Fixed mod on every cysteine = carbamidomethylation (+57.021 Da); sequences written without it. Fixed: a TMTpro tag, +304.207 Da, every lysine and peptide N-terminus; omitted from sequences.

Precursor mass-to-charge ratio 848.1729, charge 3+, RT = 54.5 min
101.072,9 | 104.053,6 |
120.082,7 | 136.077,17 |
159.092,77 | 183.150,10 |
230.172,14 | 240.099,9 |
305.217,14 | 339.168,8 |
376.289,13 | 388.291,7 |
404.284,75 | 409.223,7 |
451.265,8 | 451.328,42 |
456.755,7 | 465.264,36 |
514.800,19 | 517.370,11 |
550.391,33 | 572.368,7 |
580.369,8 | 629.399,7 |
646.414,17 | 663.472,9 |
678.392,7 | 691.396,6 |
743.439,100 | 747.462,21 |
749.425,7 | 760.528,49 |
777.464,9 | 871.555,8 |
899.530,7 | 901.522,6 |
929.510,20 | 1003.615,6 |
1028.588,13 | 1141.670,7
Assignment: VPAGNWVLIEGVDQPIVK (99%)
PTMs: only the fixed ones; Calculated mass: 2541.4816 Da; Error: +6.0 ppm; Observed mass: 2541.497 Da
Peak identities: 550.391 (y2), 663.472 (y3), 760.528 (y4), 1003.615 (y6), 404.284 (b1), 572.368 (b3), 629.399 (b4), 743.439 (b5), 929.510 (b6), 1028.588 (b7), 1141.670 (b8), 871.555 (y5-NH3), 376.289 (a1), 901.522 (a6), 101.072 (immonium Q), 159.092 (immonium W), 305.217 (intact tag)

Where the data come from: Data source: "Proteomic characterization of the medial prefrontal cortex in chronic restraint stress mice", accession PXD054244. Species sampled: Mus musculus. Conditions of this sample: material: medial prefrontal cortex. The protein sample was treated with trypsin for digestion. What were the spectra measured on? Orbitrap Fusion Lumos.